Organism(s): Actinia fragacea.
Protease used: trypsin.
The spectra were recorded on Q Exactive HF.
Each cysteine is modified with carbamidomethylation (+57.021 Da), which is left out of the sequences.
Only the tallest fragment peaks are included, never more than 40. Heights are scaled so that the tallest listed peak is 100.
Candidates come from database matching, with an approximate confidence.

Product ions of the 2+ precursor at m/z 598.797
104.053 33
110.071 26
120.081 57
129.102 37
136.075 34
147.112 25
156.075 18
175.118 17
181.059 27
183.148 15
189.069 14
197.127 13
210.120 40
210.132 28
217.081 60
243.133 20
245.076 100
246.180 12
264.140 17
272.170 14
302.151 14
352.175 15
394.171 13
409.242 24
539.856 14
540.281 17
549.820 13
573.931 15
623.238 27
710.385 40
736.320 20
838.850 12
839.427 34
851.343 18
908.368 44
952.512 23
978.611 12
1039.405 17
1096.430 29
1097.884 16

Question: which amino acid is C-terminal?
K, lysine.

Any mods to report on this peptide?
No, nothing to report.

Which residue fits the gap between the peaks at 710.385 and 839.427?
The residue matching the gap of 129.042 is glutamate (E), residue mass 129.043.

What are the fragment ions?
y1 +K 147.11
y2 +V 246.18
y3 +Y 409.24
y4 +M 540.28
y6 +GL 710.39
y7 +E 839.43
y8 +L 952.51
b2 +DE 245.08
y1-H2O 129.10
a2 217.08
GLM internal 302.15
Imm-M 104.05
Imm-Y 136.08

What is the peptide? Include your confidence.
- DELEGLMYVK [0.99]

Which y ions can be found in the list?
y1, y2, y3, y4, y6, y7 and y8.